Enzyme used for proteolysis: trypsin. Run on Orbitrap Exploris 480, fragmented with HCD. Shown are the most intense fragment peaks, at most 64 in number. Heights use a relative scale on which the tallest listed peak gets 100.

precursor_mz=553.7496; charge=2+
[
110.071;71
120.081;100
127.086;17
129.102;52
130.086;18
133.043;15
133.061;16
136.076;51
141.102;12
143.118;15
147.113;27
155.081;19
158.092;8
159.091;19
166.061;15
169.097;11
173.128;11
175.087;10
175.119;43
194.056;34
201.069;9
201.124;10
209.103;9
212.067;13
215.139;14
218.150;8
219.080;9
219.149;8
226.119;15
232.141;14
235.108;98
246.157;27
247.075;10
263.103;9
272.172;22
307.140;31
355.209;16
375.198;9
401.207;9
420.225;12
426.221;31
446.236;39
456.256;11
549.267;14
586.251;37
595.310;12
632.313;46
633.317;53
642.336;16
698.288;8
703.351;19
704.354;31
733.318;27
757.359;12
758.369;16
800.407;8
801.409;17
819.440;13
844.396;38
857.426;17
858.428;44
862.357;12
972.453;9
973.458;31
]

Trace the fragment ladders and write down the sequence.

The precursor at m/z 553.7496, charge 2+, has a neutral mass of 1105.485 Da.

y series from the C-terminal end, starting value H2O + H+ (19.018):
y1 147.113: +128.095 = K
y2 218.150: +71.037 = A
y3 355.209: +137.059 = H
y4 456.256: +101.047 = T
y5 642.336: +186.080 = W
y6 757.359: +115.023 = D
y7 844.396: +87.037 = S
What is left from the last y ion to MH+: 262.10 = a gap, perhaps D + F, or M + M

The steps fix <gap 262.10>SDWTHAK, where a mass stands for residues that they leave open.

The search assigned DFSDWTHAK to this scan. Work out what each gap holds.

262.10 Da is DF, whose residues add up to 262.095.
The peptide's calculated mass is 1105.483 Da.

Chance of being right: 0.99
Matched peaks:
147.113: y1
218.150: y2
355.209: y3
456.256: y4
642.336: y5
757.359: y6
844.396: y7
263.103: b2
129.102: y1-18
130.086: y1-17
201.124: y2-17
973.458: y8-18
235.108: a2
110.071: immonium H
120.081: immonium F
159.091: immonium W
Further peaks fit a co-eluting peptide: MDGPAWAEAR [z=2] - y1 175.119, y2 246.157, b2 247.075, y3 375.198, y4 446.236, y5 632.313, y6 703.351, y7 800.407, y8 857.426, y9 972.453